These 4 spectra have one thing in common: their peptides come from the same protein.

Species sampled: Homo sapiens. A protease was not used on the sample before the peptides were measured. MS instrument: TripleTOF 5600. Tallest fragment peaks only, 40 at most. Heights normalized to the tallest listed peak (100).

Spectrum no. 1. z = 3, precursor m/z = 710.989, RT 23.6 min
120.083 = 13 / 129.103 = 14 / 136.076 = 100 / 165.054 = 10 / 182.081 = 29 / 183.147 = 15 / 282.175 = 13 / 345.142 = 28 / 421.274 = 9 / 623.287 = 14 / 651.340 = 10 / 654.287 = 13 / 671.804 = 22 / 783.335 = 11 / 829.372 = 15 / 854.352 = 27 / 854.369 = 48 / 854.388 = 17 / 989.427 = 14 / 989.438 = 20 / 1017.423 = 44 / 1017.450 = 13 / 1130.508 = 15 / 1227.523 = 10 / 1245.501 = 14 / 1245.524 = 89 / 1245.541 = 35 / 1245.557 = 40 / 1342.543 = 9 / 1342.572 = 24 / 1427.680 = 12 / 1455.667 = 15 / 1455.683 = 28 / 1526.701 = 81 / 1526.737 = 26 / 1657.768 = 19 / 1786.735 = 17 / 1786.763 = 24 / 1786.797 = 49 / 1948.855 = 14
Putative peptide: SRHGSEEAYIDPIAMEYY - 0.99
Assignments: y1 182.08, y2 345.14, b6 654.29, b7 783.34, b8 854.37, b9 1017.45, b10 1130.51, b11 1245.56, b11++ 623.29, b12++ 671.80, b13 1455.68, b14 1526.74, b15 1657.77, b15++ 829.37, b16 1786.80, b11-H2O 1227.52, a9 989.44, a13 1427.68, immonium Y 136.08

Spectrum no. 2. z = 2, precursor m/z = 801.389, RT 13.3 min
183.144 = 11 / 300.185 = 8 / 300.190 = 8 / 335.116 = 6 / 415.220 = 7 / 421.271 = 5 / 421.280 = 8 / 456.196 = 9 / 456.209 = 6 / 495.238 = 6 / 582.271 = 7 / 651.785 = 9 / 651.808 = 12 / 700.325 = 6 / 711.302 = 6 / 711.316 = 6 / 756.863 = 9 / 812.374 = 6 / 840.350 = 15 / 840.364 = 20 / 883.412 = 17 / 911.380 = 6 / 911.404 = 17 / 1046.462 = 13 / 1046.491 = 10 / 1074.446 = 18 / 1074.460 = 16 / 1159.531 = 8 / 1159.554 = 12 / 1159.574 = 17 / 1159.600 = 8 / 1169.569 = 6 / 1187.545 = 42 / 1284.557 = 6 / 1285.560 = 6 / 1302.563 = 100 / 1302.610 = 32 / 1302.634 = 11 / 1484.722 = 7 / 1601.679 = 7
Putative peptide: GSRHGSEEAYIDPIA - 0.99
Assignments: y3 300.19, y4 415.22, b5 495.24, b6 582.27, b7 711.32, b8 840.36, b9 911.40, b9++ 456.20, b10 1074.46, b11 1187.55, b12 1302.56, b12++ 651.79, b13++ 700.33, b14++ 756.86, b12-H2O 1284.56, b12-NH3 1285.56, a10 1046.46, a11 1159.55

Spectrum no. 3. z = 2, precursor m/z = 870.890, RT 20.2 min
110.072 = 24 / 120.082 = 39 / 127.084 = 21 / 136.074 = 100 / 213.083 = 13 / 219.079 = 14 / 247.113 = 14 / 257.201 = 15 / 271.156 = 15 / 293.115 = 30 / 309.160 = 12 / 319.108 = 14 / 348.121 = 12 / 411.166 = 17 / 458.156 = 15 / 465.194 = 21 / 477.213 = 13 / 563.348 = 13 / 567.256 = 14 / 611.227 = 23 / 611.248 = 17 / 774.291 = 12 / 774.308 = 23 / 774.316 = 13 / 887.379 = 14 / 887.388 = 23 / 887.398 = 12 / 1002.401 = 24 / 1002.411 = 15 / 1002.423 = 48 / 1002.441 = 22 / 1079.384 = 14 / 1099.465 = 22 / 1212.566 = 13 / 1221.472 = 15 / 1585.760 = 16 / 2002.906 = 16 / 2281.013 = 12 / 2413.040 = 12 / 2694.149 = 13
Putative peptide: HGSEEAYIDPIAM[Oxidation]EY - 0.90
Assignments: y3 458.16, b4 411.17, b6 611.25, b7 774.31, b8 887.39, b9 1002.41, b10 1099.47, b11 1212.57, y2-H2O 293.12, internal AM[Oxidation]E 348.12, immonium H 110.07, immonium Y 136.07

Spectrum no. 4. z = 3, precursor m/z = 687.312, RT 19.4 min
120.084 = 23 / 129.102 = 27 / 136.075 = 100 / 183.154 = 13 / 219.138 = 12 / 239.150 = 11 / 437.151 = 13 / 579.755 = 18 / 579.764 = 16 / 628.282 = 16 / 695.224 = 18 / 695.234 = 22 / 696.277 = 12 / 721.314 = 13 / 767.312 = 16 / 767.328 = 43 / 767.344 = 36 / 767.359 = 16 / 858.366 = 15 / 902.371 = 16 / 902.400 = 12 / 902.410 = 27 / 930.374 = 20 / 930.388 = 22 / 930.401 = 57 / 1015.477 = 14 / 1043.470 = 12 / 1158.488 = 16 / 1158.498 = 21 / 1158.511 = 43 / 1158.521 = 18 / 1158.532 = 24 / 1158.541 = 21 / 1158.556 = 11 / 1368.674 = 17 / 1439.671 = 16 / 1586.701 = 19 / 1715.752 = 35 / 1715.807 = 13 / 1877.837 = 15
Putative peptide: RHGSEEAYIDPIAM[Oxidation]EYY - 0.99
Assignments: y7 902.40, b7 767.34, b8 930.40, b9 1043.47, b10 1158.52, b10++ 579.76, b11++ 628.28, b12 1368.67, b13 1439.67, b14 1586.70, b15 1715.75, a8 902.41, internal PIAM[Oxidation]EY 721.31, immonium Y 136.08

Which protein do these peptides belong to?
Linker for activation of T-cells family member 2 (LAT2, Q9GZY6).

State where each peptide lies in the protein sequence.
GSRHGSEEAYIDPIA (101-115), SRHGSEEAYIDPIAMEYY (102-119), RHGSEEAYIDPIAMEYY (103-119), HGSEEAYIDPIAMEY (104-118).

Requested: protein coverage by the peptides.
8%, that is 19 of 243 residues.